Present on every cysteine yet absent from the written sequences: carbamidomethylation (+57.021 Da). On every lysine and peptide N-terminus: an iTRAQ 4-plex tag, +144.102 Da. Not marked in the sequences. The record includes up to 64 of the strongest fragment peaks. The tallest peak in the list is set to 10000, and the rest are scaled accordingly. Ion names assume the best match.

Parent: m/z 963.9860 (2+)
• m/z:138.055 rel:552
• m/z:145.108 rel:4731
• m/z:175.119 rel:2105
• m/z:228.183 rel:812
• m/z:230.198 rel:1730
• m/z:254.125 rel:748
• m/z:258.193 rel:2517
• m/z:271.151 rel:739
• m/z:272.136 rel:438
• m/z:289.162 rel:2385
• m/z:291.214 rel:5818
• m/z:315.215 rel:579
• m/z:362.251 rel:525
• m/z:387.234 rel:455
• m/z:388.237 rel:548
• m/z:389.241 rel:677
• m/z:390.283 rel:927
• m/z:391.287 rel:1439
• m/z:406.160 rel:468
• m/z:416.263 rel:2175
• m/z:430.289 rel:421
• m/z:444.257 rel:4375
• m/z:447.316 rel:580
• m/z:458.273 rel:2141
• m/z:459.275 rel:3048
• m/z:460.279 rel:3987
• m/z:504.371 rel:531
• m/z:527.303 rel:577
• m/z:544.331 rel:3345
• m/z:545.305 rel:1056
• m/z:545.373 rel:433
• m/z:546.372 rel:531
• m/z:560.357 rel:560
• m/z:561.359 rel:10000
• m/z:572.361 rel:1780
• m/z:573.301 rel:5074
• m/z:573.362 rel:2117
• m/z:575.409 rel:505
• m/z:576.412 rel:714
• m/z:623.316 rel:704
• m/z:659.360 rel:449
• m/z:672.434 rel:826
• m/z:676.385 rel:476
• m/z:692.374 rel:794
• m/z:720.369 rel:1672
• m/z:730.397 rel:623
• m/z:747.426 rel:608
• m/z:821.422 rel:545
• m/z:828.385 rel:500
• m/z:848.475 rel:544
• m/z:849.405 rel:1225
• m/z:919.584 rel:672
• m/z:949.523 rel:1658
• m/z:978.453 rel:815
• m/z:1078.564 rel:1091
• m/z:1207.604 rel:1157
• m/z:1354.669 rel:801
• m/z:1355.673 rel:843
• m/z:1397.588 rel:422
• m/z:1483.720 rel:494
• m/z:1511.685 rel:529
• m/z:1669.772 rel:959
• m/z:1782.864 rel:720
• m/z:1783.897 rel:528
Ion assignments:
291.214	y1 +K
447.316	y2 +R
561.359	y3 +N
676.385	y4 +D
747.426	y5 +A
848.475	y6 +T
949.523	y7 +T
1078.564	y8 +E
1207.604	y9 +E
1354.669	y10 +F
1483.720	y11 +E
1669.772	y13 +GE
258.193	b1 +L
315.215	b2 +G
444.257	b3 +E
573.301	b4 +E
720.369	b5 +F
849.405	b6 +E
978.453	b7 +E
430.289	y2-NH3
544.331	y3-NH3
659.360	y4-NH3
730.397	y5-NH3
230.198	a1
416.263	a3
545.305	a4
692.374	a5
821.422	a6
271.151	internal NR
406.160	internal EEF
145.108	intact tag
1355.673	y10 isotope
Top candidate: LGEEFEETTADNRK (confidence 0.99)
PTMs: only the fixed ones
Bonds covered: 13 of 13
Precursor neutral mass: 1925.957 Da
Residues whose order the peaks leave open: none

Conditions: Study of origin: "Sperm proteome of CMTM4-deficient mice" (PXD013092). The sample is from Mus musculus. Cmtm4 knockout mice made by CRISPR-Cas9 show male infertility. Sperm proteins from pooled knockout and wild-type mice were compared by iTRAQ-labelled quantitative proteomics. Sample details: material: sperm; itraq mix: Cmtm4 knockout and wild type. The proteins underwent trypsin digestion. Instrument | Q Exactive.